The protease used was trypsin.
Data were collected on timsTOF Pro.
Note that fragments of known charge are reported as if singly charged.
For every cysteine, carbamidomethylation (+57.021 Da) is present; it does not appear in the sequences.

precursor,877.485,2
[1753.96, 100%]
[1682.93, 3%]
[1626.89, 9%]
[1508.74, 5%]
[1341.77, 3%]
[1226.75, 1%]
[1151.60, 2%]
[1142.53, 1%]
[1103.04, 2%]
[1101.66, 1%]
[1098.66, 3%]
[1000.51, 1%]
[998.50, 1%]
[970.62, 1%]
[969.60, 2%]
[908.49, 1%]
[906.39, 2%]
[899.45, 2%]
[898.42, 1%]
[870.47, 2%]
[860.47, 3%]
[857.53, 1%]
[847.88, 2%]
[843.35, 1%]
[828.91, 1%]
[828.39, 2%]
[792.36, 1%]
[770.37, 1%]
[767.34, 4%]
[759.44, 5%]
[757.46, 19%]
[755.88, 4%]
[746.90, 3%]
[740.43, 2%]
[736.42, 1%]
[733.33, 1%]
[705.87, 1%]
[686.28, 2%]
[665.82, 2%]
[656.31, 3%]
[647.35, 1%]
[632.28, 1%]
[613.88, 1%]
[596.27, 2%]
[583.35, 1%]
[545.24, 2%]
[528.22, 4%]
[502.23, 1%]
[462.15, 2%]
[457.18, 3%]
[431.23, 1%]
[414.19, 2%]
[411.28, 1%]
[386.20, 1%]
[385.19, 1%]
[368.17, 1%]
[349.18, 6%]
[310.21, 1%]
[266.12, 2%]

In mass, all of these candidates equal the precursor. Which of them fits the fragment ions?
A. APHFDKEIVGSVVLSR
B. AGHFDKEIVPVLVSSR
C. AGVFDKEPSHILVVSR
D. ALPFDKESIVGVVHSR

AGHFDKEIVPVLVSSR, listed as B.

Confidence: 0.99
What each peak is: 349.18 is y3 | 757.46 is y7 | 969.60 is y9 | 1098.66 is y10 | 1226.75 is y11 | 613.88 is y11 2+ | 1341.77 is y12 | 1682.93 is y15 | 528.22 is b5 | 656.31 is b6 | 746.90 is b14 2+ | 431.23 is y4-NH3 | 740.43 is y7-NH3 | 736.42 is y13-NH3 2+ | 767.34 is b7-H2O | 1753.96 is parent | 457.18 is int GHFD